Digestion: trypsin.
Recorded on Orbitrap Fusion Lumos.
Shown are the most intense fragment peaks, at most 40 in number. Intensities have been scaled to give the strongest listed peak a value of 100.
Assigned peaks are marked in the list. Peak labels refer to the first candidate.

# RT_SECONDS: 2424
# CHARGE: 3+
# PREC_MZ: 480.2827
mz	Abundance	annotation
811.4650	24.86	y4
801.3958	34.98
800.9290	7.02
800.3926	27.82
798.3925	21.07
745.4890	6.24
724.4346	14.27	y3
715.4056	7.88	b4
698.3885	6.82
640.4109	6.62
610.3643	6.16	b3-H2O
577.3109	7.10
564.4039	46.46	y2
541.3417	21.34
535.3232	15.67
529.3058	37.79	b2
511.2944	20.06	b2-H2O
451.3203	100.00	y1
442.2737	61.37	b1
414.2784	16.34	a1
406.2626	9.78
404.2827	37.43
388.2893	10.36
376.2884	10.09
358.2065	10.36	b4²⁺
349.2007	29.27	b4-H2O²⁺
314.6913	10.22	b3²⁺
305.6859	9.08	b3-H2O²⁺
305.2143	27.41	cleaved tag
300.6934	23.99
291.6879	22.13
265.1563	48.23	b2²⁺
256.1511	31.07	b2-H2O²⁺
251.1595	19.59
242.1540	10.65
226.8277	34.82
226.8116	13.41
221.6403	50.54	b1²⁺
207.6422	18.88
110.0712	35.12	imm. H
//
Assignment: (tmtpro)-HSVSC(cam)LK(tmtpro) 99%
Modifications: a TMTpro tag on the N-terminus, carbamidomethylation on C5 and a TMTpro tag on K7
Precursor mass error: +0.2 ppm
Intensity explained: 62%
Bonds covered: 6 of 6
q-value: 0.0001
Neutral mass: 1437.826 Da